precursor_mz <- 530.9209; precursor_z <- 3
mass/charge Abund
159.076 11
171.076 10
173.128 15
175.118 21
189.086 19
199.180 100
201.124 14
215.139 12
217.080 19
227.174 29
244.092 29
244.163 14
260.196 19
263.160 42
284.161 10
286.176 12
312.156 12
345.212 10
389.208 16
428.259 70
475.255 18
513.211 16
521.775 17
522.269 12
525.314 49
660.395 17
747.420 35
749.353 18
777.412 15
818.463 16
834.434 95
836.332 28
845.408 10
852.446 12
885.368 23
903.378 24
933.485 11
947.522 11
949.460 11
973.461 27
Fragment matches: 175.118 -> y1 +R, 428.259 -> y4 +PGV, 525.314 -> y5 +P, 263.160 -> y5²⁺, 903.378 -> b8, 885.368 -> b8-H2O, 201.124 -> a2
Top candidate: EVSHTFSDYPPGVR
Probability: 0.90
PTMs: none; Theoretical neutral mass: 1589.7474 Da; Precursor error: -4.1 ppm; Explained intensity: 26%; Backbone bonds with an ion: 4 of 13; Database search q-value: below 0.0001; Order not shown by the fragments: E1-D8, P11-V13

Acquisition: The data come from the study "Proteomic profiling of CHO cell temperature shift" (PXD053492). Sampled organism(s): Cricetulus griseus. The sample: strain: CHO-K1 (monoclonal antibody producing); material: cells; medium: SFM-II; treatment: temperature shift to 31 °C. Proteins were digested with trypsin. Fragment spectra were generated by HCD and measured on Orbitrap Eclipse.